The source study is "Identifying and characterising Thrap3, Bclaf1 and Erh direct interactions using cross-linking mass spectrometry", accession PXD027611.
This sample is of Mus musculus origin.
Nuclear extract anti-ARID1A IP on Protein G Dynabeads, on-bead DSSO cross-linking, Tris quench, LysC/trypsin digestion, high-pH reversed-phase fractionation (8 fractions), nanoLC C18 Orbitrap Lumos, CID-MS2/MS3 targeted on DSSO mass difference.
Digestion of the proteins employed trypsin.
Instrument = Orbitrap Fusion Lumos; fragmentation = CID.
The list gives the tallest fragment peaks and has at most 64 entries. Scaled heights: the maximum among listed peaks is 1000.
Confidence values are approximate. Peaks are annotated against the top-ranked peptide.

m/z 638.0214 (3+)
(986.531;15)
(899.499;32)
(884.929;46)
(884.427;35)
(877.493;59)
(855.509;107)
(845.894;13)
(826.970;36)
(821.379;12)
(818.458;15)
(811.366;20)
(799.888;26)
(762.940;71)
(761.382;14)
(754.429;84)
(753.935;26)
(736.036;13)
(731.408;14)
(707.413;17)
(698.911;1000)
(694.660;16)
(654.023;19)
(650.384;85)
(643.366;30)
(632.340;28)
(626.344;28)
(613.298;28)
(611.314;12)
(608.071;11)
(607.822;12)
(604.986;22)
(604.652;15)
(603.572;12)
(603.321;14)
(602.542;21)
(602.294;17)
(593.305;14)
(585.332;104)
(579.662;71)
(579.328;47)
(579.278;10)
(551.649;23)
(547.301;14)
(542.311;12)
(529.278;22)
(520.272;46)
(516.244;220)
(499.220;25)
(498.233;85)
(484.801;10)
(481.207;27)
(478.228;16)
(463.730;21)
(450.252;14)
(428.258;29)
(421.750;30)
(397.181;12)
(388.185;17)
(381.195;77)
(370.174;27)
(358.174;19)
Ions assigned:
y8 855.509
y8^2 428.258
y9^2 +I 484.801
y12^2 +PPH 650.384
y13^2 +P 698.911
y14^2 +Q 762.940
y15^2 +Q 826.970
y15^3 551.649
y16^2 +T 877.493
y16^3 585.332
b4 388.185
b5 +Q 516.244
b6 +P 613.298
b10^2 529.278
y14-18^2 753.935
y14-17^2 754.429
y15-17^2 818.458
b4-18 370.174
b5-18 498.233
b5-17 499.220
b9-18^2 463.730
b10-18^2 520.272
p-17^3 632.340
int. TQQ 358.174
int. PPPHI 542.311
Plausible peptides:
1. SATQQPPPHIPVQVVGTR (prob. 0.90)
Chemical formula: C84H138N26O25
Theoretical neutral mass: 1911.0326 Da
Intensity explained: 73%
Backbone bonds with an ion: 7 of 17
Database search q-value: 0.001
Protein's organism: Mus musculus
Peptide ends: one end was not made by the enzyme